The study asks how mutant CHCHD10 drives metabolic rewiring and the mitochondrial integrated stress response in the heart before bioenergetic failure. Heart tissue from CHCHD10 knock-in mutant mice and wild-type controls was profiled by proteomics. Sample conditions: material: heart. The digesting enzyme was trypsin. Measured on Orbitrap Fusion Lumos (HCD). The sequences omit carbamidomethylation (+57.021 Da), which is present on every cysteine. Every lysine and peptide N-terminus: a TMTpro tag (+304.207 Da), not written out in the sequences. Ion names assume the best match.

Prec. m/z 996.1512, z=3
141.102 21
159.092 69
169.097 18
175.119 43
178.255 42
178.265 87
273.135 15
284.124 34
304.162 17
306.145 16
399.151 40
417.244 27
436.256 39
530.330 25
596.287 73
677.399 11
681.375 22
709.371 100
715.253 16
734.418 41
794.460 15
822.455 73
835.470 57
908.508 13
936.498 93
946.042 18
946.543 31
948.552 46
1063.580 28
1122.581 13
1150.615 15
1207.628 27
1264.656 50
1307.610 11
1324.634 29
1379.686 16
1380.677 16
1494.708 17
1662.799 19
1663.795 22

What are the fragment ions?
internal-PA-CO at 141.102, imm. W at 159.092, internal-PA at 169.097, y1 at 175.119, internal-DPA at 284.124, y2 at 304.162, internal-TGF at 306.145, internal-DPAD at 399.151, y3 at 417.244, b1 at 436.256, y4 at 530.330, b2 at 596.287, y5 at 677.399, a3 at 681.375, b3 at 709.371, y6 at 734.418, a4 at 794.460, b4 at 822.455, y7 at 835.470, a5 at 908.508, b5 at 936.498, y8 at 948.552, y9 at 1063.580, b6 at 1122.581, y10 at 1150.615, y11 at 1207.628, y12 at 1264.656, b8-NH3 at 1307.610, b8 at 1324.634, y13 at 1379.686, y13 isotope at 1380.677, y14 at 1494.708, y16 at 1662.799, y16 isotope at 1663.795

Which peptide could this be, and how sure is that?
MCLLNWSDPADDGGSDITGFIIER (confidence 99%)